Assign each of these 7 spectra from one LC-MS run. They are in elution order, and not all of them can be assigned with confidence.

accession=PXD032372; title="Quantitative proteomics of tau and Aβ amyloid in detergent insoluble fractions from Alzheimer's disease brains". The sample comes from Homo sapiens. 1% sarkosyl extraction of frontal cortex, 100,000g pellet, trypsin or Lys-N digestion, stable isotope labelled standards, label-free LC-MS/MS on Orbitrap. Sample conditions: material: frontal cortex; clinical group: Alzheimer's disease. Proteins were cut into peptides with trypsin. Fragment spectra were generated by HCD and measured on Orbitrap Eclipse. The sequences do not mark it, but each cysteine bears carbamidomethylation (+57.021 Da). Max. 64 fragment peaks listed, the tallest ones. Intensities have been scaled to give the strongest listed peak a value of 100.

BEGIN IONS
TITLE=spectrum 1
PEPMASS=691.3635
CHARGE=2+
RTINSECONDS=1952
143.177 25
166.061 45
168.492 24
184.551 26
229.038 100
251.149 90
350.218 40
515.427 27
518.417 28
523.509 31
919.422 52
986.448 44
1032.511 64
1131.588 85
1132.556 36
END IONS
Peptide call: IHVLDQNSNVSR
How sure: 85%
Order not fixed by the main ion series: I1-H2, D5-R12
Identified fragments:
ion	m/z
b2+	251.149
b3+	350.218
y8+	919.422
y9+	1032.511
y10+	1131.588

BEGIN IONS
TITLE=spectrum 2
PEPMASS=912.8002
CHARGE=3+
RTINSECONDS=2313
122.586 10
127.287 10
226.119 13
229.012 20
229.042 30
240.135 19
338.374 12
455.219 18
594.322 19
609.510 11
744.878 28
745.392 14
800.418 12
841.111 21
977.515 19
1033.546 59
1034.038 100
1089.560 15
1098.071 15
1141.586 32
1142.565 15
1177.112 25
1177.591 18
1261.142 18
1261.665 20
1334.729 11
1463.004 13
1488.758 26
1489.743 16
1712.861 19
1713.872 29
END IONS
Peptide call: unknown

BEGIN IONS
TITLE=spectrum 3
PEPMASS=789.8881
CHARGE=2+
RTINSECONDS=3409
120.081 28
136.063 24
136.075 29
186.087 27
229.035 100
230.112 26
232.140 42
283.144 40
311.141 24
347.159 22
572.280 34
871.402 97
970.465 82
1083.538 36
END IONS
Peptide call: FYGQLVGNQPQN(+0.98)GR
How sure: 90%
Order not fixed by the main ion series: F1-Y2, G3-Q4, G7-Q9, P10-N12, G13-R14
Identified fragments:
ion	m/z
imm. F	120.081
imm. Y	136.075
GQ internal	186.087
y2+	232.140
a2+	283.144
b2+	311.141
y5+	572.280
y8+	871.402
y9+	970.465
y10+	1083.538

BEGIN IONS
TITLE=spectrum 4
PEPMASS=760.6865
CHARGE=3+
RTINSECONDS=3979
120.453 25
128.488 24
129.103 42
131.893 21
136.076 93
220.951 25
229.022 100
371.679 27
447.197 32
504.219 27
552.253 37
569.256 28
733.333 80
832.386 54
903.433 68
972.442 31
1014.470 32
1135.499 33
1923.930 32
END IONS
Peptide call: EKEEAQQEYLEAVTQGHGAY
How sure: 90%
Order not fixed by the main ion series: E1-E8, L10-E11, T14-Q15, H17-G18, A19-Y20
Identified fragments:
ion	m/z
imm. Y	136.076
y4+	447.197
y5+	504.219
b5-H2O+	569.256
y7+	733.333
y8+	832.386
y9+	903.433
b8+	972.442
b18++	1014.470
b9+	1135.499

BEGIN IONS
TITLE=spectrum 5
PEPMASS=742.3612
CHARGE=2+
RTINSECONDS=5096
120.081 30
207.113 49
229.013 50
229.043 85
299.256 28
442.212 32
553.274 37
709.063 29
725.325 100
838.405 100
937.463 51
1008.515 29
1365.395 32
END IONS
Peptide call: SFGPSAVLGDFGSSR
How sure: 90%
Order not fixed by the main ion series: S1-S5, G9-D10, F11-R15
Identified fragments:
ion	m/z
imm. F	120.081
a2+	207.113
y5+	553.274
y7+	725.325
y8+	838.405
y9+	937.463
y10+	1008.515

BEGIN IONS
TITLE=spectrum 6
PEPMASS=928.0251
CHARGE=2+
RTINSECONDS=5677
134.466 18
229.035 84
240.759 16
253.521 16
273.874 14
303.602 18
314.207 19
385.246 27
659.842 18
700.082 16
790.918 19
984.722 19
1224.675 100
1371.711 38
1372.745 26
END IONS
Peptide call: TIVAVFPSPLAAQNASLR
How sure: 60%
Identified fragments:
ion	m/z
b3+	314.207
b4+	385.246
y12+	1224.675
y13+	1371.711

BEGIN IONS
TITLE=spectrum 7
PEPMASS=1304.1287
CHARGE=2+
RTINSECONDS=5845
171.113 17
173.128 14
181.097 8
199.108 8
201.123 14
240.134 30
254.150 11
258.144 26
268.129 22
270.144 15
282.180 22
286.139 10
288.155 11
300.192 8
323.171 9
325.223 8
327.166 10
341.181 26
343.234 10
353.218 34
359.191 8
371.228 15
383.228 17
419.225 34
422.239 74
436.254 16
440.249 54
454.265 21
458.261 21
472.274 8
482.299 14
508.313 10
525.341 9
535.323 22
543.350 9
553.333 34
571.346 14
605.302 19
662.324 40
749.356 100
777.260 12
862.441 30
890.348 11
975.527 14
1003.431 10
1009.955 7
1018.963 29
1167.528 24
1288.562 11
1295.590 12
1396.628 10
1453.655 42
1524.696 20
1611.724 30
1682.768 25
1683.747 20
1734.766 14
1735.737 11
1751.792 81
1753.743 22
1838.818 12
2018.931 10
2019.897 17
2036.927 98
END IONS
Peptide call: ATVSLPRSCAAAGTECLISGWGNTK
How sure: 90%
Order not fixed by the main ion series: A1-S4, P6-C16, G22-K25
Identified fragments:
ion	m/z
ISG-H2O internal	240.134
b3-H2O+	254.150
ISG internal	258.144
TVS-H2O internal	270.144
VSL-H2O internal	282.180
TVS internal	288.155
VSL internal	300.192
b4-H2O+	341.181
b4+	359.191
LISG internal	371.228
y4+	419.225
b5-H2O+	454.265
b5+	472.274
y5+	605.302
y6+	662.324
y7+	749.356
y8+	862.441
y9+	975.527